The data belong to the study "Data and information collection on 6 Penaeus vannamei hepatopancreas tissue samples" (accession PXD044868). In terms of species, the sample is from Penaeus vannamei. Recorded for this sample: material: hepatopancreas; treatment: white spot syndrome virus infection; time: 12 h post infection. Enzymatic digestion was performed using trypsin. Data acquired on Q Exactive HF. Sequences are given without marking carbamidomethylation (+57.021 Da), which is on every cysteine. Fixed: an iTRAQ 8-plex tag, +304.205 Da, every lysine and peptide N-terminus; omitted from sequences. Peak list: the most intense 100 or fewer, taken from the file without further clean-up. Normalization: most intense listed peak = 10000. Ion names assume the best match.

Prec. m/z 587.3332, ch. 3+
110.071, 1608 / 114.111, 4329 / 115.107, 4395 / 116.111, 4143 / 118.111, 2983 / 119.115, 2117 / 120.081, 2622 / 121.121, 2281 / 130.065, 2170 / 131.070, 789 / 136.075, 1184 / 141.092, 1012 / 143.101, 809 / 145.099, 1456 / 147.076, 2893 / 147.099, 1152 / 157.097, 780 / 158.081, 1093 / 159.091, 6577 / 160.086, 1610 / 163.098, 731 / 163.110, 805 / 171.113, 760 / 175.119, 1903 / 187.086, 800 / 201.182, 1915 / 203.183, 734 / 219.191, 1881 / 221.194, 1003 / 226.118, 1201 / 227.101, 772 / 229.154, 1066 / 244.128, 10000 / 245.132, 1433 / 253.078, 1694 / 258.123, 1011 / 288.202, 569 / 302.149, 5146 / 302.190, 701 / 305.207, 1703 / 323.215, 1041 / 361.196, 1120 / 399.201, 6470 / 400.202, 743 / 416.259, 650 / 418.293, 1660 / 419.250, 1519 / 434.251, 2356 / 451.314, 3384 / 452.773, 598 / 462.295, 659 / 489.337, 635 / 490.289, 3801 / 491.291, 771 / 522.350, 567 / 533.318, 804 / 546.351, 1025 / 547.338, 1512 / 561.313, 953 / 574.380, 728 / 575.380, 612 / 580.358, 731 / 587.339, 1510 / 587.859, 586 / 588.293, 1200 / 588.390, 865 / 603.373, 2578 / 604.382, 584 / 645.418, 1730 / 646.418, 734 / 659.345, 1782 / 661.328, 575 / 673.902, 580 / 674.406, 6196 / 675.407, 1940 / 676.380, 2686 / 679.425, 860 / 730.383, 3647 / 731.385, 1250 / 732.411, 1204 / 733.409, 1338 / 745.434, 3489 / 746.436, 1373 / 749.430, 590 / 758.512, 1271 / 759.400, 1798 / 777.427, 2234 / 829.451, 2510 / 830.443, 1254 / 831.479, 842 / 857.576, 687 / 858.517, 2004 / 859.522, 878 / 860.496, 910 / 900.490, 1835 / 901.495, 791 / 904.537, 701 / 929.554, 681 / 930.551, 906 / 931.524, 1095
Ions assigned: y1 +R (175.12) | y2 +L (288.20) | y3 +Q (416.26) | y5 +NE (659.35) | y6 +A (730.38) | y7 +V (829.45) | y8 +A (900.49) | b1 +N (419.25) | b2 +A (490.29) | b3 +I (603.37) | b4 +A (674.41) | b5 +W (860.50) | b6 +A (931.52) | a2 (462.30) | a4 (646.42) | immonium W (159.09) | reporter (114.11) | reporter (115.11) | reporter (116.11) | reporter (118.11) | reporter (119.12) | reporter (121.12) | b2 isotope (491.29) | b3 isotope (604.38) | b4 isotope (675.41) | y6 isotope (731.39) | y8 isotope (901.50)
Interpretation: NAIAWAVANEQLR
Confidence: 99%
Also possible: -
Chemical formula: C71[13C]7H126N23[15N]O22 | Mass error: +5.3 ppm | Intensity explained: 36% | Bond coverage: 11 of 12 | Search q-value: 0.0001 | Organism: Penaeus vannamei | Specificity: one end was not made by the enzyme | Order taken from the database: N9-E10